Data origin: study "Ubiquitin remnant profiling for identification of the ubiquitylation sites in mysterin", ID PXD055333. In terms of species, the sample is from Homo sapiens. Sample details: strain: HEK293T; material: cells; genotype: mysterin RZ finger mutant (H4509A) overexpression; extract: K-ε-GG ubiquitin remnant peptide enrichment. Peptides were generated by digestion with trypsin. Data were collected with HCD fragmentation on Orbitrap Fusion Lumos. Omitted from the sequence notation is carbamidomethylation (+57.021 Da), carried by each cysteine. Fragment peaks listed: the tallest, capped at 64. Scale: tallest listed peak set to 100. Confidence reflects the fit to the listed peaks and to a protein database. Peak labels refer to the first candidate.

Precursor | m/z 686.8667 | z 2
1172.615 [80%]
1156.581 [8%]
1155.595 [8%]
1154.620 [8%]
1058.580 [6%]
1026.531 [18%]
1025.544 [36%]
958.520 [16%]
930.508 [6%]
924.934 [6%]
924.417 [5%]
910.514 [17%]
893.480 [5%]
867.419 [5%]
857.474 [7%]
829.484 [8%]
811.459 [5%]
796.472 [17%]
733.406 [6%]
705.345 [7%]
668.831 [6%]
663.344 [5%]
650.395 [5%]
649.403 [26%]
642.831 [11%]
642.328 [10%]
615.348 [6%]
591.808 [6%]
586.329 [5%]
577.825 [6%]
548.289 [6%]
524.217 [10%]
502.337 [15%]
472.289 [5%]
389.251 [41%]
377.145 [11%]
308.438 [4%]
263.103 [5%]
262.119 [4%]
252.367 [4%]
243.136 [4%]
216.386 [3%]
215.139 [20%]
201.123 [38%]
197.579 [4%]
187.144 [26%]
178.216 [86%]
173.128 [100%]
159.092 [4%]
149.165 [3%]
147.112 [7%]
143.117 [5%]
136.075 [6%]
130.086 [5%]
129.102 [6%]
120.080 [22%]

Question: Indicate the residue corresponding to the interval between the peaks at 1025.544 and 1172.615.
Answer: Taking the difference yields 147.071, in agreement with phenylalanine (F), residue mass 147.068.

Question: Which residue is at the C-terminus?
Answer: Residue: lysine (K).

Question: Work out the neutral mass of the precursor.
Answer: Multiplying (m/z − 1.00728) by 2 gives a neutral mass of 1371.719 Da.

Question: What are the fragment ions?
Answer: 147.112 y1, 389.251 y2, 502.337 y3, 649.403 y4, 796.472 y5, 910.514 y6, 1025.544 y7, 1172.615 y8, 201.123 b2, 129.102 y1-H2O, 130.086 y1-NH3, 893.480 y6-NH3, 1155.595 y8-NH3, 173.128 a2, 262.119 internal-NF, 263.103 internal-FD, 377.145 internal-FDN, 524.217 internal-FDNF, 120.080 immonium F

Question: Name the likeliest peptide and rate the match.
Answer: TVFDNFFIK[+114.0429]K (confident, 99%)

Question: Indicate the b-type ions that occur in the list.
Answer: b2.